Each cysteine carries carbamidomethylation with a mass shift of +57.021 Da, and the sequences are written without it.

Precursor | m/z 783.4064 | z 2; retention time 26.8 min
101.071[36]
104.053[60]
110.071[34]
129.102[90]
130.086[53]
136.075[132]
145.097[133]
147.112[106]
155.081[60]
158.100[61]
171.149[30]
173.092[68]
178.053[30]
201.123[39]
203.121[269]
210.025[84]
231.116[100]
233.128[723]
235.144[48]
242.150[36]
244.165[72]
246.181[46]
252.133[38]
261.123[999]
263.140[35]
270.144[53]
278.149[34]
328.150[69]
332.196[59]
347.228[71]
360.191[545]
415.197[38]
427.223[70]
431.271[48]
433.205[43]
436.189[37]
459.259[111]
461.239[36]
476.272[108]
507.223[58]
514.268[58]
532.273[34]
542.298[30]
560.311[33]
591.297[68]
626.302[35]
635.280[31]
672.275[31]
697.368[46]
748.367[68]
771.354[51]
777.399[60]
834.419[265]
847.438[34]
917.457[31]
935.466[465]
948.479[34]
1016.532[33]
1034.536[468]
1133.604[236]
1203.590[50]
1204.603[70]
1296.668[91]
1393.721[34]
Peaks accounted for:
- y1-H2O, 129.102
- y1-NH3, 130.086
- imm(Y), 136.075
- a2, 145.097
- y1, 147.112
- b2-H2O, 155.081
- b2, 173.092
- int VT, 201.123
- int PY-CO, 233.128
- int YV-CO, 235.144
- a3, 242.150
- y2, 246.181
- b3-H2O, 252.133
- int PY, 261.123
- int YV, 263.140
- b3, 270.144
- y3, 347.228
- int PYV, 360.191
- b4-H2O, 415.197
- b4, 433.205
- int PYVV, 459.259
- y4, 476.272
- b5-H2O, 514.268
- b5, 532.273
- int PYVVT, 560.311
- y5, 591.297
- y13++, 697.368
- y7, 777.399
- y8, 834.419
- y9-H2O, 917.457
- y9, 935.466
- y10-H2O, 1016.532
- y10, 1034.536
- y11, 1133.604
- y12, 1296.668
- y13, 1393.721
Peptide: TAPYVVTGSVDQ[Deamidated]TVK
Chance of being right: 0.99
PTMs: deamidation on Q12; Precursor error: -0.1 ppm; From protein: Platelet-activating factor acetylhydrolase IB subunit beta (PAFAH1B1, P43034); Residues: 391-405; Order not fixed by the main ion series: T1-A2, S9-V10

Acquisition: The sample is from Homo sapiens. Brain homogenized in SDS buffer, ultracentrifuged; pellet solubilized in formic acid; reduced, alkylated, trypsin digested; ERLIC (amine column) fractionation into ~26 fractions; nano C18 LC on Q Exactive, data-dependent HCD top10. Recorded for this sample: run type: fraction series; material: post-mortem brain tissue; clinical group: dementia; fraction: ERLIC fraction 06. The digestion used trypsin. The experiment used HCD for fragmentation.